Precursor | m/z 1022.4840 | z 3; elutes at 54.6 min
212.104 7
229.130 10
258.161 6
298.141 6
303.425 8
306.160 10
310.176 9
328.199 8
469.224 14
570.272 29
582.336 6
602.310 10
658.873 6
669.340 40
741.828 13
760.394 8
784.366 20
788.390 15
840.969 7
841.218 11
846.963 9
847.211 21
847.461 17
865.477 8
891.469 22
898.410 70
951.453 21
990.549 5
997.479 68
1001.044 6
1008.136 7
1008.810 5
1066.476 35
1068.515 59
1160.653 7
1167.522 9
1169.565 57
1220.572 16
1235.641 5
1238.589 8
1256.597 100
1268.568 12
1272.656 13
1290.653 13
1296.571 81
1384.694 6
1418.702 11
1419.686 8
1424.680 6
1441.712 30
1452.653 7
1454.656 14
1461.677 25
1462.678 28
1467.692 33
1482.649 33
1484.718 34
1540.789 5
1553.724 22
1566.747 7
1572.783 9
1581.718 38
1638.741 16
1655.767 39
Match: MRTVNWYDTEWVGK[+43.0058]STAVNDVTYMR (fairly confident, 90%)
Formula: C134H201N37O42S2 | Calculated monoisotopic mass: 3064.4171 Da | Matched intensity: 69% | Bond coverage: 20 of 24 | From protein: Ammonia monooxygenase, subunit B (amoB, A0A0S4KWM9) | Organism: Candidatus Nitrospira | Observed mass: 3064.430 Da | Order not fixed by the main ion series: R2-N5, M24-R25
What each peak is: 229.130 [int(GK[+43.0058])] | 306.160 [y(2)] | 328.199 [int(VGK[+43.0058])] | 469.224 [y(3)] | 570.272 [y(4)] | 602.310 [b(5)] | 669.340 [y(5)] | 741.828 [b(11) 2+] | 760.394 [a(6)] | 784.366 [y(6)] | 788.390 [b(6)] | 898.410 [y(7)] | 951.453 [b(7)] | 997.479 [y(8)] | 1066.476 [b(8)] | 1068.515 [y(9)] | 1167.522 [b(9)] | 1169.565 [y(10)] | 1238.589 [y(11)-H2O] | 1256.597 [y(11)] | 1268.568 [a(10)] | 1296.571 [b(10)] | 1454.656 [a(11)] | 1467.692 [y(24) 2+] | 1482.649 [b(11)] | 1484.718 [y(13)] | 1553.724 [a(12)] | 1566.747 [y(14)-NH3] | 1581.718 [b(12)] | 1638.741 [b(13)]

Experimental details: The sample analysed here came from Candidatus Nitrospira inopinata. Digest: trypsin. Instrument: Q Exactive HF, HCD.